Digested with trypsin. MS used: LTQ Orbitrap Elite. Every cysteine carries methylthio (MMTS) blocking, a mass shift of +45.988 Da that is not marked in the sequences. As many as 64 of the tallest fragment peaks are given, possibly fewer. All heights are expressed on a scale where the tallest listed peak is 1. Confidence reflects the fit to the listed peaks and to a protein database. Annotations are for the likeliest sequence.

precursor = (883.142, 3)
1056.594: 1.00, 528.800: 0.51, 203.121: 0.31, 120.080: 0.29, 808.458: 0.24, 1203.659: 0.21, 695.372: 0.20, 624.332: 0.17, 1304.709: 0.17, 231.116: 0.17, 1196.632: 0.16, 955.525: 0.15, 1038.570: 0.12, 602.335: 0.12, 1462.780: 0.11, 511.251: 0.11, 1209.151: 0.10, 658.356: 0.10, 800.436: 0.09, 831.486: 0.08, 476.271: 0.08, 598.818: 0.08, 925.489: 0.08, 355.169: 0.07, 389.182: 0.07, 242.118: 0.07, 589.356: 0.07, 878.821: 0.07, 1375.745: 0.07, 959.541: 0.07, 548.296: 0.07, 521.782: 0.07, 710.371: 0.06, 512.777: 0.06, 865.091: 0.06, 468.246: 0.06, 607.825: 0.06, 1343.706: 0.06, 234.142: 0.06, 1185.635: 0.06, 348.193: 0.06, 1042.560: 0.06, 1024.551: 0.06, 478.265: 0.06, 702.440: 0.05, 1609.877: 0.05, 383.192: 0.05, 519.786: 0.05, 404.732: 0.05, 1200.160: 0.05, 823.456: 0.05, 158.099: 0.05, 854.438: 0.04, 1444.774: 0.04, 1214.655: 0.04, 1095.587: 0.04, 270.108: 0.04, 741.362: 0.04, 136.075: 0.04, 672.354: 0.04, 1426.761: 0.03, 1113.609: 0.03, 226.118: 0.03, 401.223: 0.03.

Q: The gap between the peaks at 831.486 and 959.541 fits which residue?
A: With a residue mass of 128.059, glutamine (Q) matches the gap of 128.055.

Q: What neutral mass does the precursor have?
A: The m/z less the proton mass (1.00728), all multiplied by 3, is 2646.404 Da.

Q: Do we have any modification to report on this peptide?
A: Nope.

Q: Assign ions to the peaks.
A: 234.142 is y2+; 476.271 is y4+; 589.356 is y5+; 702.440 is y6+; 831.486 is y7+; 959.541 is y8+; 1056.594 is y9+; 528.800 is y9++; 1203.659 is y10+; 602.335 is y10++; 1304.709 is y11+; 1375.745 is y12+; 1462.780 is y13+; 1209.151 is y22++; 231.116 is b2+; 741.362 is b7+; 854.438 is b8+; 925.489 is b9+; 1038.570 is b10+; 1185.635 is b11+; 1343.706 is b13+; 203.121 is a2+; 226.118 is internal PQ; 270.108 is internal PGD; 348.193 is internal LFS; 383.192 is internal PGDI; 468.246 is internal PQEI; 511.251 is internal PGDIQ; 624.332 is internal PGDIQI; 710.371 is internal PQEIIE; 120.080 is F immonium

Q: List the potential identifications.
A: MVPGDIQIALFSATFPQEIIELSK
Probability correct: 0.99

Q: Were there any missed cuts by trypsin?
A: Zero missed sites.

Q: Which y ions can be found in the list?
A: y2, y4, y5, y6, y7, y8, y9, y10, y11, y12, y13 and y22.